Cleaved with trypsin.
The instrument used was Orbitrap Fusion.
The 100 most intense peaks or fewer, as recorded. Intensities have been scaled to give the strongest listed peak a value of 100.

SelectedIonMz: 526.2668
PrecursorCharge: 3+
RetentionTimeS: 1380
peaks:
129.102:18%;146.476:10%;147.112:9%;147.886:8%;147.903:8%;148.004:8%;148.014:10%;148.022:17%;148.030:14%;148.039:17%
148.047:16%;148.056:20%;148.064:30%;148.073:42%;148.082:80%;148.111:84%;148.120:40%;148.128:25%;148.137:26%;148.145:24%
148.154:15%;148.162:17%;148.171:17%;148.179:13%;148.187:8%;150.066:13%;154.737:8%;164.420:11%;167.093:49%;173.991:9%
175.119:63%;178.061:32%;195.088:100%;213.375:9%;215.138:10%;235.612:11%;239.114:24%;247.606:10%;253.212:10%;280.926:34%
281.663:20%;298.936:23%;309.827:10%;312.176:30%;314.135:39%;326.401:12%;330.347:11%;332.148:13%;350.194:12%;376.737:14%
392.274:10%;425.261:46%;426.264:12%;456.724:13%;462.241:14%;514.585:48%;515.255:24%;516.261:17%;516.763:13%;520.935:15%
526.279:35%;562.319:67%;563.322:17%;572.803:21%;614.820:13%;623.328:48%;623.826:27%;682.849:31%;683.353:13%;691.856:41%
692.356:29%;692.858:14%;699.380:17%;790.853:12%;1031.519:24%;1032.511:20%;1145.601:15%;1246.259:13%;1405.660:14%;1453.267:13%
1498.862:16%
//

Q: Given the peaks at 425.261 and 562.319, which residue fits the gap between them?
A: The match is histidine (H): gap 137.058, residue mass 137.059.

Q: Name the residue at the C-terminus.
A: Residue: arginine (R).

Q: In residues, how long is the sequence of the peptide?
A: Peptide length = 14 residues.

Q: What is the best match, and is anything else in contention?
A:
- GHHTLSASSHHLHR: confident, 99%

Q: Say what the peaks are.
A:
mz,ion
148.082,y2-NH3++
167.093,a2
175.119,y1
195.088,b2
215.138,int(TL)
239.114,int(HT)
281.663,y4++
312.176,y2
314.135,b3-H2O
332.148,b3
350.194,y5++
425.261,y3
426.264,y3 iso1
562.319,y4
563.322,y4 iso1
572.803,y10++
614.820,y11-NH3++
623.328,y11++
623.826,y11++ iso1
682.849,y12-H2O++
683.353,y12-H2O++ iso1
691.856,y12++
692.356,y12++ iso1
692.858,y12++ iso2
699.380,y5
1031.519,y9

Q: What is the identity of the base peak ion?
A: m/z 195.088, ion b2, the first 2 residues (GH), charge 1+.

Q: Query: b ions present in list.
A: b2 and b3.

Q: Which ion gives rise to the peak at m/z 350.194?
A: The ion y5++ gives the peak at m/z 350.194; it corresponds to the last 5 residues (HHLHR), charge 2+.

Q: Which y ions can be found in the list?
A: y1, y2, y3, y4, y5, y9, y10, y11 and y12.